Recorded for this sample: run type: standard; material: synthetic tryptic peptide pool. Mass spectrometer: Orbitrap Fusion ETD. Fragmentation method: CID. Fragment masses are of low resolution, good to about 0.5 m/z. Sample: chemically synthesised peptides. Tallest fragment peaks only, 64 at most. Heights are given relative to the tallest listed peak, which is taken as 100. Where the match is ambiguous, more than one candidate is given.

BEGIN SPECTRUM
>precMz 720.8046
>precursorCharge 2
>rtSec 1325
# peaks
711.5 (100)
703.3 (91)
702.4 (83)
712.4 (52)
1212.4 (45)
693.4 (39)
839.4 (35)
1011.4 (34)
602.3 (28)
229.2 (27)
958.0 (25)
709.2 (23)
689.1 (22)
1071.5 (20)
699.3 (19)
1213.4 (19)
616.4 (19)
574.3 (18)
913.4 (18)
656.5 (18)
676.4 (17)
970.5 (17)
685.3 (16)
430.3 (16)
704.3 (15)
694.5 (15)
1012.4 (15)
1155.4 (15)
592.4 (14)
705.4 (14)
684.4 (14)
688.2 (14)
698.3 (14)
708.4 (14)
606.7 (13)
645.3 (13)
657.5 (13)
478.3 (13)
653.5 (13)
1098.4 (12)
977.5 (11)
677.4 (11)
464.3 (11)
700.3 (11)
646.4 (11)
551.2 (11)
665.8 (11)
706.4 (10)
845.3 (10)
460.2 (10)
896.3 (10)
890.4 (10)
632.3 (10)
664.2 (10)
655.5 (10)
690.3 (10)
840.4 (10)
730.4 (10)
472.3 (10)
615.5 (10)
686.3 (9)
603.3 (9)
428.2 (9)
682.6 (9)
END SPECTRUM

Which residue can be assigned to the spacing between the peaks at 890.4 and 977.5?
A difference of 87.1 is observed; it matches serine (S), residue mass 87.0.

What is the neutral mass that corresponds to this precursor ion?
Taking the proton mass 1.00728 off the m/z and then multiplying by 2 gives 1439.595 Da.

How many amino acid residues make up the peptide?
Length: 14 residues.

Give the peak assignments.
229.2 y2 | 430.3 y5 | 602.3 y7 | 730.4 y8 | 890.4 y9 | 977.5 y10 | 464.3 b4 | 551.2 b5 | 839.4 b7 | 896.3 b8 | 1011.4 b9 | 1098.4 b10 | 1155.4 b11 | 1212.4 b12 | 693.4 b6-H2O | 711.5 precursor-H2O++ | 603.3 y7 isotope | 694.5 b6-H2O isotope | 840.4 b7 isotope | 1012.4 b9 isotope | 1213.4 b12 isotope

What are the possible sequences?
YGKDSC[Carbamidomethyl]QGDSGGPL
Probability: 99%